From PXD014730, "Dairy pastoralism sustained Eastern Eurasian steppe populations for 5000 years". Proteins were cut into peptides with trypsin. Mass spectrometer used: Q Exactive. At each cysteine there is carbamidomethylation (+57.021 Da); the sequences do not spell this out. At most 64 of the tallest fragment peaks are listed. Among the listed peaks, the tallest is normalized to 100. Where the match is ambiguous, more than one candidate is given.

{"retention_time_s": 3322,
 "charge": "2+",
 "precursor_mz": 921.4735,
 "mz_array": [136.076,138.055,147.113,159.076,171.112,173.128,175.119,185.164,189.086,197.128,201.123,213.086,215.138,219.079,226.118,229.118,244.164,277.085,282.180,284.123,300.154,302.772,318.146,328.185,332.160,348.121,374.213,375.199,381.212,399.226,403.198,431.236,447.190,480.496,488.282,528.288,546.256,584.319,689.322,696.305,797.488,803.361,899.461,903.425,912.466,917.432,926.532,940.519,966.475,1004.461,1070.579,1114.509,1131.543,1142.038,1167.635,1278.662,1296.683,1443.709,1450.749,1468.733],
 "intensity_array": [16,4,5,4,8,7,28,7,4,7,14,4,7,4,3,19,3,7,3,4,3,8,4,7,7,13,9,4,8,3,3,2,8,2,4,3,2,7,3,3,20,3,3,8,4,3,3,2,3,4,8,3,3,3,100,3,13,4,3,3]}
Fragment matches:
175.119 → y1
375.199 → y3
488.282 → y4
797.488 → y7
926.532 → y8
1070.579 → y10
1167.635 → y11
584.319 → y11^2+
1296.683 → y12
1443.709 → y13
229.118 → b2
328.185 → b3
399.226 → b4
546.256 → b5
1278.662 → y12-H2O
1450.749 → y14-CH4SO
381.212 → b4-H2O
201.123 → a2
912.466 → precursor-H2O^2+
171.112 → VA internal
197.128 → PV internal
219.079 → AM(+15.99) internal
277.085 → M(+15.99)E internal
284.123 → EPG internal
318.146 → VAM(+15.99) internal
348.121 → AM(+15.99)E internal
447.190 → VAM(+15.99)E internal
Putative IDs:
* EVVAM(+15.99)EPGSEPVIIAER, almost certain, 99%
Modified residues: oxidation on M5; Calculated monoisotopic mass: 1840.9241 Da; Share of listed intensity explained: 68%; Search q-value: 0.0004; Precursor neutral mass: 1840.932 Da; Stretches of unproven order: E1-V2, G8-S9, P11-I13, A15-E16